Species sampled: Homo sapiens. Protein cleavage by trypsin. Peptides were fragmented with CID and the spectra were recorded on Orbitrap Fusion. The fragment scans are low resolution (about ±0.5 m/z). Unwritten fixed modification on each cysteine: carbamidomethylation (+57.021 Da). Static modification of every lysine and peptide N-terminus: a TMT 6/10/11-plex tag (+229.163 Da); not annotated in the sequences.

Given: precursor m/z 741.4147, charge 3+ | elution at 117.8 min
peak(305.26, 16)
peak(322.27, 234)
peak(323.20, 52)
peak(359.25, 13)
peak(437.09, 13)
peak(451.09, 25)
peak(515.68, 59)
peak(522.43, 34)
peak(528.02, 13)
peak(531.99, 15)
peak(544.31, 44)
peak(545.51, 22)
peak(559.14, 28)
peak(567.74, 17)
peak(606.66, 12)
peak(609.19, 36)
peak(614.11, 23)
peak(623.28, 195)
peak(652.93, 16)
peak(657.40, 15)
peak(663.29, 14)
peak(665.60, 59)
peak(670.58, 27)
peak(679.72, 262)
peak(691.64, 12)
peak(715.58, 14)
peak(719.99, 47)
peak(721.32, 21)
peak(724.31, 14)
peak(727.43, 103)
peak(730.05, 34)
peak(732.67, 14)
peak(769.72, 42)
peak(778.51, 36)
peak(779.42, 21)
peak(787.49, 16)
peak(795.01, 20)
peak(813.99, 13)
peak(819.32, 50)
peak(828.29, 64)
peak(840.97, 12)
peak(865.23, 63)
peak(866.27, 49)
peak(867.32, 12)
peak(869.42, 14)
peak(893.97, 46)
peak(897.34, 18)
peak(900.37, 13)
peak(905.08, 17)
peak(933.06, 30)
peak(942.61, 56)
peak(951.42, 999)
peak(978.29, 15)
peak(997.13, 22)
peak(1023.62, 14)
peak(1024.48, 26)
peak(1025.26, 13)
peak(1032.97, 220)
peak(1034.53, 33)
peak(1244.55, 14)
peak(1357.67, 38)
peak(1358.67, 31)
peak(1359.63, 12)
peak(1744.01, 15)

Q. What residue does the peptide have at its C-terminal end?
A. R, that is, arginine.

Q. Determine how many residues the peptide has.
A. A total of 15 residues.

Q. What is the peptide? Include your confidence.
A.
- EALKESQLPTVMDFR (99%)

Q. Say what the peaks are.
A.
* 951.42 = b_13²⁺
* 679.72 = b_8²⁺
* 322.27 = y_2
* 623.28 = b_7²⁺
* 865.23 = y_7
* 1357.67 = b_8
* 778.51 = b_10²⁺
* 1358.67 = b_8 13C
* 1024.48 = b_14²⁺

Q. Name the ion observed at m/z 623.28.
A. m/z 623.28 is due to b_7²⁺, that is, the first 7 residues (EALKESQ), charge 2+.